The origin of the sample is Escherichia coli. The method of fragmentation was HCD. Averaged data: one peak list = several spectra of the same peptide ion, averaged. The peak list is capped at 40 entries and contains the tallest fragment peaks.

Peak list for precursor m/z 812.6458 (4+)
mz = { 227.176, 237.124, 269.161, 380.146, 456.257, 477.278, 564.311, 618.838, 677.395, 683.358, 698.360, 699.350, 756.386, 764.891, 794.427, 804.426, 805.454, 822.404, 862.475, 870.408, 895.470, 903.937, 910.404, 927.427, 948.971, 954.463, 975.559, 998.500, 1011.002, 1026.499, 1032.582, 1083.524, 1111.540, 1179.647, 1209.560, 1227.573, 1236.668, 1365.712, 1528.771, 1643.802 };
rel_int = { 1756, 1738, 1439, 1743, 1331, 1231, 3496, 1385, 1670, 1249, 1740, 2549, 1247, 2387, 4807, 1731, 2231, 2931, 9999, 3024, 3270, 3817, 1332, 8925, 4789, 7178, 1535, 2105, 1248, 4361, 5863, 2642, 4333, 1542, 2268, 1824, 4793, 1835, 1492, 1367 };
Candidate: DALRQNGDGVGGSITYDYEGFGIGGAISSSKR (confident, 99%)
Elemental formula: C138H215N41O50
Backbone bonds with an ion: 21 of 31
Residues whose order the peaks leave open: D1-R4, Q5-N6, G7-D8, G12-S13, G25-A26, S29-R32
Ion assignments: 477.278 y4, 564.311 y5, 677.395 y6, 805.454 y8, 862.475 y9, 975.559 y10, 1032.582 y11, 1179.647 y12, 1236.668 y13, 618.838 y13 2+, 1365.712 y14, 683.358 y14 2+, 1528.771 y15, 764.891 y15 2+, 1643.802 y16, 822.404 y16 2+, 903.937 y17 2+, 954.463 y18 2+, 1011.002 y19 2+, 1111.540 y22 2+, 456.257 b4, 698.360 b6, 870.408 b8, 927.427 b9, 1026.499 b10, 1083.524 b11, 1227.573 b13, 910.404 b9-NH3, 1209.560 b13-H2O, 998.500 a10, 380.146 TYD internal